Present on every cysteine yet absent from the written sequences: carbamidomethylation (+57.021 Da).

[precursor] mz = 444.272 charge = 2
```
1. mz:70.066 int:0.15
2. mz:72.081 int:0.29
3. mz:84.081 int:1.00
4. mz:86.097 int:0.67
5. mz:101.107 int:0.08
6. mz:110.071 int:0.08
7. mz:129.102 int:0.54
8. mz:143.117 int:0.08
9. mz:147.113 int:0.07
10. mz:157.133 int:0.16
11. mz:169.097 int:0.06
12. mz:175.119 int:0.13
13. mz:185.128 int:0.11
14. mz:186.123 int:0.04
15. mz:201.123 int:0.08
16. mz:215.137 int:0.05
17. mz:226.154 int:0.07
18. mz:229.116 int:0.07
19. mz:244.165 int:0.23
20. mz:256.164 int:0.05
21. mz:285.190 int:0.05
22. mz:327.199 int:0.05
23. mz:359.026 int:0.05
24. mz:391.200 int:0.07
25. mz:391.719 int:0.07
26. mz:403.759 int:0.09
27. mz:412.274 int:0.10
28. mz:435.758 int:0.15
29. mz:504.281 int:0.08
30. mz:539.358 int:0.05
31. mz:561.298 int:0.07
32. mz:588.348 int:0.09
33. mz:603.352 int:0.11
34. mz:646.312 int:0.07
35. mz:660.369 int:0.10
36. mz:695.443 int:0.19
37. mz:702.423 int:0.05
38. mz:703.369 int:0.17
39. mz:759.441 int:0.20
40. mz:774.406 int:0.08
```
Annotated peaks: y1 +K = 147.113; y2 +P = 244.165; y3 +M[Oxidation] = 391.200; y4 +I = 504.281; y5 +V = 603.352; y6 +V = 702.423; y7 +G = 759.441; b2 +KG = 186.123; b3 +V = 285.190; y1-H2O = 129.102; y2-H2O = 226.154; y3-CH4SO = 327.199; y7-CH4SO = 695.443; b2-NH3 = 169.097; a1 = 101.107; prec-CH4SO^2 = 412.274; prec-NH3^2 = 435.758; int. GVV = 256.164; imm(P) = 70.066; imm(V) = 72.081; imm(K-NH3) = 84.081; imm(L/I) = 86.097
Best match: KGVVIM[Oxidation]PK (99%)
Formula: C40H74N10O10S; Theoretical neutral mass: 886.5310 Da; Intensity explained: 73%; Cleavages seen: 7 of 7; Residues whose order the peaks leave open: none

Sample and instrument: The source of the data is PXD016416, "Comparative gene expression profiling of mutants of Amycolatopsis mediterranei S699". Sampled organism(s): Amycolatopsis mediterranei S699. Conditions of this sample: material: cells. Proteolysis: trypsin. Spectra from Q Exactive.